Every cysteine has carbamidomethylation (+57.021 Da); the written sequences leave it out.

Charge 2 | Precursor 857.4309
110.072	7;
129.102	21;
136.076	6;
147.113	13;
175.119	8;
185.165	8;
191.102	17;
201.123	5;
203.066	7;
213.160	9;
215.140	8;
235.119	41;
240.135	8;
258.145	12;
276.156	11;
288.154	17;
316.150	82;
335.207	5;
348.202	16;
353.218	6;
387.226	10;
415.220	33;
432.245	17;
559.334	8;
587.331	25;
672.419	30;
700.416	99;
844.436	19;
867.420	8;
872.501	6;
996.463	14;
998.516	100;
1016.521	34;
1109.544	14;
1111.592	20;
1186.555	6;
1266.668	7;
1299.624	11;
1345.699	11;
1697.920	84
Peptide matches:
* SDLVIETHKEEELTA	90%
Modifications: none
Chemical formula: C73H120N18O29
Theoretical neutral mass: 1712.8469 Da
Mass error: +0.2 ppm
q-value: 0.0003
Stretches of unproven order: S1-D2, E6-L13, T14-A15
Peak assignments: 316.15 = b3; 415.22 = b4; 191.10 = y2; 288.15 = a3; 387.23 = a4; 110.07 = immonium H; 203.07 = b2; 1186.56 = y10

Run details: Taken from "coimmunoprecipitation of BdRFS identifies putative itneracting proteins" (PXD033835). The sample analysed here came from Brachypodium distachyon. Proteolytic enzyme: trypsin. These spectra were measured on Q Exactive HF. Processing: isotope clusters collapsed and converted to charge 1; other peaks left as measured.